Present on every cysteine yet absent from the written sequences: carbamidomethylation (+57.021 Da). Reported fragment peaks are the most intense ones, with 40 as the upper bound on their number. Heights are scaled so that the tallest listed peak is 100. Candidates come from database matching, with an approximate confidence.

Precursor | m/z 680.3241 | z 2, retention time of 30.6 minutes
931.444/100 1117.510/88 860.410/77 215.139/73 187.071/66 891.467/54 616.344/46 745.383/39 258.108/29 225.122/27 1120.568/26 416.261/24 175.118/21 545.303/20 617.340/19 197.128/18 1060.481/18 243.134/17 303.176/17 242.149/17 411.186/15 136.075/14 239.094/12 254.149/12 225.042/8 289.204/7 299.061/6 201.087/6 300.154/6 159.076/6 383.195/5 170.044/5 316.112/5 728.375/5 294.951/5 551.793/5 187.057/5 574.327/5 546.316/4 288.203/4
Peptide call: ELGEADEAELQR
Confidence in the match: 0.99
Alternatives: none found
Chemical formula: C55H90N16O24
Error: +1.7 ppm
Bonds covered: 10 of 11
Protein: Mitochondrial import inner membrane translocase subunit Tim8 B (TIMM8B, Q9Y5J9)
Location: 3-14
Measured neutral mass: 1358.634 Da
Fragment assignments:
931.444/100[y8] 1117.510/88[y10] 860.410/77[y7] 215.139/73[a2] 187.071/66[internal GE] 891.467/54[?] 616.344/46[y5] 745.383/39[y6] 258.108/29[internal GEA] 225.122/27[b2-18] 1120.568/26[?] 416.261/24[y3] 175.118/21[y1] 545.303/20[y4] 617.340/19[?] 197.128/18[?] 1060.481/18[y9] 243.134/17[b2] 303.176/17[y2] 242.149/17[internal LQ] 411.186/15[b4-18] 136.075/14[?] 239.094/12[?] 254.149/12[?] 225.042/8[?] 289.204/7[?] 299.061/6[?] 201.087/6[internal EA] 300.154/6[b3] 159.076/6[internal GE-28] 383.195/5[?] 170.044/5[?] 316.112/5[internal EAD] 728.375/5[?] 294.951/5[?] 551.793/5[?] 187.057/5[?] 574.327/5[?] 546.316/4[?] 288.203/4[?]

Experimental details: Species sampled: Homo sapiens. MS2 fragmentation method: HCD.